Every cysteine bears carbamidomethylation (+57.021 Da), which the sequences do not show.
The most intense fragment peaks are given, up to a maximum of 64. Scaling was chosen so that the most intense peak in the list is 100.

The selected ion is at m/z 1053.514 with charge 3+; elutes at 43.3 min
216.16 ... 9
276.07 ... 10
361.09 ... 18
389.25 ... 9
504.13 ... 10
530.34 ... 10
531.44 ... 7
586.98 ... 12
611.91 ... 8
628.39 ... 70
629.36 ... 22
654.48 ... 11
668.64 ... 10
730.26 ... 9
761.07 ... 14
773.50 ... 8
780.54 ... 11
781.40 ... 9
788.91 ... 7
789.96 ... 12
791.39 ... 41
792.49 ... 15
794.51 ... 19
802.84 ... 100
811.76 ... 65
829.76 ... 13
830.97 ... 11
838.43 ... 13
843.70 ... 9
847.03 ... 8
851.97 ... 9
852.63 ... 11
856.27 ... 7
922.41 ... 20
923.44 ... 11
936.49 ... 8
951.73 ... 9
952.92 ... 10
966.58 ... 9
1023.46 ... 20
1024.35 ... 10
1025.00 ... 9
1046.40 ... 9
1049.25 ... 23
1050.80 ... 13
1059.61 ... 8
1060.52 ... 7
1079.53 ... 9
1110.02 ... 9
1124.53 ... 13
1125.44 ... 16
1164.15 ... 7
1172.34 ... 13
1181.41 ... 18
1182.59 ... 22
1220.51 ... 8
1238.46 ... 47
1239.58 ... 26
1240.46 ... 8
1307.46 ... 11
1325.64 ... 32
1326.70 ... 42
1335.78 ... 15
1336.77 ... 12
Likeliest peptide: CDIDIRK[+43.0058]DLYANTVLSGGTTMYPGIADR [strong]
PTMs: carbamylation on K7; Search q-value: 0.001; Neutral mass: 3157.520 Da
Ions assigned: y6 = 628.39, y7 = 791.39, y8 = 922.41, y9 = 1023.46, y10 = 1124.53, y11 = 1181.41, y12 = 1238.46, y13 = 1325.64, y20^2+ = 1050.80, b2 = 276.07, b3 = 389.25, b4 = 504.13, b8^2+ = 530.34, b9 = 1172.34, b9^2+ = 586.98, b10 = 1335.78, b13^2+ = 811.76, b15^3+ = 611.91, y12-18 = 1220.51, b14-18^2+ = 851.97, b20-18^2+ = 1110.02, y3 or a3 = 361.09, b12^2+ or y15-17^2+ = 761.07, b6 or y7-18 = 773.50, y6 iso1 = 629.36, y7 iso1 = 792.49, y8 iso1 = 923.44, y9 iso1 = 1024.35, y12 iso1 = 1239.58, b10 iso1 = 1336.77

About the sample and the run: The analysed material came from Caenorhabditis elegans. The study profiles the amyloid proteome of Caenorhabditis elegans, comparing wild-type (N2) worms with an mstr strain. Amyloids were enriched from young adult worms and analysed by bottom-up proteomics. Experimental condition: strain: N2; genotype: wild type; material: whole worms; time: young adult; extract: amyloid enrichment (water-recovered, NaCl-precipitated insoluble fraction). The protease used was trypsin. Run on Orbitrap Fusion Lumos, fragmented with HCD. Expect fragment mass errors of up to 0.5 m/z.